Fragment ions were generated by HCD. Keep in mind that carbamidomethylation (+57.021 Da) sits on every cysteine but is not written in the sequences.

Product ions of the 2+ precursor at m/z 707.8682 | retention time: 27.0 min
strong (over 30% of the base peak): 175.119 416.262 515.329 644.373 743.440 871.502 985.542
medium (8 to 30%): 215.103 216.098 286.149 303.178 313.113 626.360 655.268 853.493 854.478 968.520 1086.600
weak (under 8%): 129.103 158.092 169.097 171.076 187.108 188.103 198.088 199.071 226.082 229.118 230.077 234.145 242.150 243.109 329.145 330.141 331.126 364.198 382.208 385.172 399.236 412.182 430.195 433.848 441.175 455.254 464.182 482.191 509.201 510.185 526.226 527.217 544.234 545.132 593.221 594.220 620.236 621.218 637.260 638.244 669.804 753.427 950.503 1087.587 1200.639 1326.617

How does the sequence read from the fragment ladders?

The precursor at m/z 707.8682 with charge 2+ has a neutral mass of 1413.722 Da.

Stepping through the y ions from the C-terminus, beginning from water plus a proton (19.018):
y1 175.119: +156.101 = R
y2 303.178: +128.059 = Q
y3 416.262: +113.084 = L/I
y4 515.329: +99.067 = V
y5 644.373: +129.044 = E
y6 743.440: +99.067 = V
y7 871.502: +128.062 = Q
y8 985.542: +114.040 = N
y9 1086.600: +101.058 = T
y10 1200.639: +114.039 = N
Gap between the last y ion and the whole peptide (MH+): 214.09 = a gap that could be D + V

b series, read from the N-terminus, beginning at a proton (1.007):
b2 215.103: +214.096 = a gap that could be D + V
b3 329.145: +114.042 = N
b4 430.195: +101.050 = T
b5 544.234: +114.039 = N

Reading, N- to C-terminus: (214.096 Da)NTNQVEVLQR (unresolved stretches are given as masses). L = Leu or Ile.

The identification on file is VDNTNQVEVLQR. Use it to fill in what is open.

214.096: VD, 214.095 by calculation
Whole peptide: calculated 1413.721 Da, measured 1413.722.

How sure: 0.99
Ions assigned:
y1: 175.119
y2: 303.178
y3: 416.262
y4: 515.329
y5: 644.373
y6: 743.440
y7: 871.502
y8: 985.542
y9: 1086.600
y10: 1200.639
b2: 215.103
b3: 329.145
b4: 430.195
b5: 544.234
y1-NH3: 158.092
y2-NH3: 286.149
y3-NH3: 399.236
y5-H2O: 626.360
y7-H2O: 853.493
y7-NH3: 854.478
y8-NH3: 968.520
b4-H2O: 412.182
b5-H2O: 526.226
b6-NH3: 655.268
a2: 187.108
int. NT-CO: 188.103
int. NT-H2O: 198.088
int. NT: 216.098
int. VE: 229.118
int. DN: 230.077
int. LQ: 242.150
int. NQ: 243.109
int. DNT-H2O: 313.113
int. NTN: 330.141
int. DNT: 331.126